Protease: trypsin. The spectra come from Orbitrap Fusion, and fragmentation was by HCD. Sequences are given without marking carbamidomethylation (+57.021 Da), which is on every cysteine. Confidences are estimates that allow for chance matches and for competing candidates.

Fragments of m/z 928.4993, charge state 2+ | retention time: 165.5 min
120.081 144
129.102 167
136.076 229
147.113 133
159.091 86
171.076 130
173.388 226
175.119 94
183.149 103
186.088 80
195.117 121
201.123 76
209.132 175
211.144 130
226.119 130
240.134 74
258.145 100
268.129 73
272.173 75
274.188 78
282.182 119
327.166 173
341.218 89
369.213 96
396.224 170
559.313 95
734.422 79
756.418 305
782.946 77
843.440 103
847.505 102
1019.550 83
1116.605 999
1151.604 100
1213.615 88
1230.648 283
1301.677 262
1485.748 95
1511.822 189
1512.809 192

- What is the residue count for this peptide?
  18 residues long.

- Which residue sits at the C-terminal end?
  R, arginine.

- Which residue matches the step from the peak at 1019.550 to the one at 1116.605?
  Subtraction gives 97.055, which matches the residue mass of proline (P) (97.053).

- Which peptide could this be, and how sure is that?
  GVTSPLANPGDIDFVVVR
Confidence: confident

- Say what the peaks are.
  - 120.081: imm. F
- 129.102: a2
- 175.119: y1
- 183.149: internal PL-CO
- 186.088: internal AN
- 201.123: internal VT
- 211.144: internal PL
- 240.134: b3-H2O
- 258.145: b3
- 274.188: y2
- 282.182: internal PLA
- 327.166: b4-H2O
- 369.213: internal SPLA
- 396.224: internal PLAN
- 734.422: y6
- 756.418: y14 2+
- 847.505: y7
- 1019.550: y9
- 1116.605: y10
- 1213.615: y11-NH3
- 1230.648: y11
- 1301.677: y12
- 1511.822: y14

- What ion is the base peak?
  Ion: y10. m/z: 1116.605. Corresponds to the last 10 residues (PGDIDFVVVR), charge 1+.

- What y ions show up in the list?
  y1, y2, y6, y7, y9, y10, y11, y12 and y14.